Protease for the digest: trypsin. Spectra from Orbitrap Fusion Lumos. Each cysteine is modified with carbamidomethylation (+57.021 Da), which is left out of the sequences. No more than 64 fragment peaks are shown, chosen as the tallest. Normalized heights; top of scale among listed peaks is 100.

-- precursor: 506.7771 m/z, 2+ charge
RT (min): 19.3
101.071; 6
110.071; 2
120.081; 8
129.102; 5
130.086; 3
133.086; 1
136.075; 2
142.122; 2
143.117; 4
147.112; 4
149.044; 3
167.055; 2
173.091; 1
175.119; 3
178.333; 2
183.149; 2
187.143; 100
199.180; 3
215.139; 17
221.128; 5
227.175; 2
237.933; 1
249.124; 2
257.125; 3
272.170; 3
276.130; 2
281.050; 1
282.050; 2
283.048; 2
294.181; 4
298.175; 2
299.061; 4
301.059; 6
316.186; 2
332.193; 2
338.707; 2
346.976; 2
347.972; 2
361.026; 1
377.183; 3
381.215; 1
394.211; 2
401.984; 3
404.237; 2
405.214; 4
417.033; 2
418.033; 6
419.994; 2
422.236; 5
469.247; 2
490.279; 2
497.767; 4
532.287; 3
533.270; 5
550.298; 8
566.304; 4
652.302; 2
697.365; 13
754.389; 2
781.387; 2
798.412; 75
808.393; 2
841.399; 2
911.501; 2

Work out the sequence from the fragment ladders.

A neutral mass of 1011.540 Da follows from the precursor at m/z 506.7771 with charge 2+.

Beginning at water plus a proton (19.018), read the y ions from the C-terminus:
y1 147.112: +128.094 = K
y2 294.181: +147.069 = F
y3 422.236: +128.055 = Q
y4 550.298: +128.062 = Q
y5 697.365: +147.067 = F
y6 798.412: +101.047 = T
y7 911.501: +113.089 = L/I
Remainder from the last y ion to MH+: 101.05 = T

b ladder (N-terminus first), start = proton (1.007):
b2 215.139: +214.132 = a mass that would fit L/I + T
b3 316.186: +101.047 = T

The peptide comes out as TITFQQFK, calculated mass 1011.539 Da. Caveat: nothing in these steps tells L from I.

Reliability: 99%
Identified fragments:
| m/z | ion |
|---|---|
| 101.07 | imm. Q |
| 120.08 | imm. F |
| 129.10 | y1-H2O |
| 130.09 | y1-NH3 |
| 147.11 | y1 |
| 187.14 | a2 |
| 215.14 | b2 |
| 221.13 | int(TF-CO) |
| 249.12 | int(TF) |
| 257.13 | int(QQ) |
| 294.18 | y2 |
| 298.18 | b3-H2O |
| 316.19 | b3 |
| 377.18 | int(TFQ) |
| 405.21 | y3-NH3 |
| 422.24 | y3 |
| 497.77 | parent-H2O++ |
| 532.29 | y4-H2O |
| 533.27 | y4-NH3 |
| 550.30 | y4 |
| 697.37 | y5 |
| 781.39 | y6-NH3 |
| 798.41 | y6 |
| 911.50 | y7 |